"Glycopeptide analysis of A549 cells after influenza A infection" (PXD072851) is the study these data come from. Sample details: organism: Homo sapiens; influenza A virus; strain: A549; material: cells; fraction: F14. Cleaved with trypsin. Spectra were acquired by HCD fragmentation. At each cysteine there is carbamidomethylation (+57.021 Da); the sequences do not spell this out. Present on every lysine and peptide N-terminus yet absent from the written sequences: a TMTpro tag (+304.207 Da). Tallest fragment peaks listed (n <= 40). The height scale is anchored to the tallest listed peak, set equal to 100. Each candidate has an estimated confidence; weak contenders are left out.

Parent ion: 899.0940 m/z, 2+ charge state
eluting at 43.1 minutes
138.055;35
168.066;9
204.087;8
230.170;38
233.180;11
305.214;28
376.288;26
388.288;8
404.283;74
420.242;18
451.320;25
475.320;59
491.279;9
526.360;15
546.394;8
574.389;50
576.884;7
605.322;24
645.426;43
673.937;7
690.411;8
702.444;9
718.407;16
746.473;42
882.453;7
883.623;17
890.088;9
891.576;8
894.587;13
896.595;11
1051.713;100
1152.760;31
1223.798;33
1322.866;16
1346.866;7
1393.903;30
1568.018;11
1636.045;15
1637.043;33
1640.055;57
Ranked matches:
  VAVATPAKK, almost certain
Modified residues: only the fixed ones | Chemical formula: C64[13C]21H148N14[15N]6O20 | Calculated monoisotopic mass: 1796.1705 Da | Share of listed intensity explained: 65% | Backbone bonds with an ion: 7 of 8 | From protein: Nucleolin (NCL, P19338) | Protein positions: 72-80 | Organism: Homo sapiens | Observed mass: 1796.173 Da
Assignments: 1051.713 = y(4)+, 404.283 = b(1)+, 475.320 = b(2)+, 574.389 = b(3)+, 645.426 = b(4)+, 746.473 = b(5)+, 1223.798 = y(6)+, 1152.760 = y(5)+, 1393.903 = y(8)+, 305.214 = whole tag, 376.288 = a(1)+, 451.320 = y(1)+, 883.623 = y(2)+, 1322.866 = y(7)+, 526.360 = y(4)++, 702.444 = TPAK internal, 890.088 = precursor-H2O++, 546.394 = a(3)+, 1346.866 = b(8)+, 576.884 = y(5)++, 673.937 = b(8)++